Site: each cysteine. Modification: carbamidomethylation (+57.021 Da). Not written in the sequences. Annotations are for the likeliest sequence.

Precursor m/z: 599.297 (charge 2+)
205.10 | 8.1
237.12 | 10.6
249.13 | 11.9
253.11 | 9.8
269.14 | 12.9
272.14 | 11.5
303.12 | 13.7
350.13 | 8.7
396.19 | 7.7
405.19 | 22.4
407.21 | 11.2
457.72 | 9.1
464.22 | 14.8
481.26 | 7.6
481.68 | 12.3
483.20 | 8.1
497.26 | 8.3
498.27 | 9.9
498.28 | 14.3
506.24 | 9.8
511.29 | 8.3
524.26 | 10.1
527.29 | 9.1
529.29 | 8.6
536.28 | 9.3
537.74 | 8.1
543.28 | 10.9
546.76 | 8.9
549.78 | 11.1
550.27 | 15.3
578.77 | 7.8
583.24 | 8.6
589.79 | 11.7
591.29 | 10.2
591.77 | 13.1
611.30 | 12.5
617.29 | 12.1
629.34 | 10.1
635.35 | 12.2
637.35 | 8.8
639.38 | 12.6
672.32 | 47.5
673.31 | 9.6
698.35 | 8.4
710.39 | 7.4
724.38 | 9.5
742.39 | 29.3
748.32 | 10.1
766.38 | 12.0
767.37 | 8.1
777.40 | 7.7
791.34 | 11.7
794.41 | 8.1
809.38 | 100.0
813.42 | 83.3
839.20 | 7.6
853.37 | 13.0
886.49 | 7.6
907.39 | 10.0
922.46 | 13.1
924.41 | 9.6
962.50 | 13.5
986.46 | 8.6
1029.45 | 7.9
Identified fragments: 809.38 [y7], 672.32 [y6], 405.19 [y7(2+)], 464.22 [y4], 922.46 [y8], 407.21 [y3], 497.26 [y9(2+)], 205.10 [b2], 396.19 [b8(2+)]
First choice: GFAIHHAGMTR - 0.99
Modifications: none
Elemental formula: C52H80N18O13S
Theoretical neutral mass: 1196.5873 Da
Share of listed intensity explained: 26%
Bonds covered: 6 of 10
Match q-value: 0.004
Protein match: U5 small nuclear ribonucleoprotein 200 kDa helicase (SNRNP200, O75643)
Organism: Homo sapiens
Residues the ladder does not order: G1-F2, H6-A7, M9-R11

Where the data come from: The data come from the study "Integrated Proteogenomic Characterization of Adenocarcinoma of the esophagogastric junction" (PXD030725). Sample organism: Homo sapiens. Sample conditions: material: esophagogastric junction tissue. The digestion used trypsin. For these measurements the instrument was autoflex.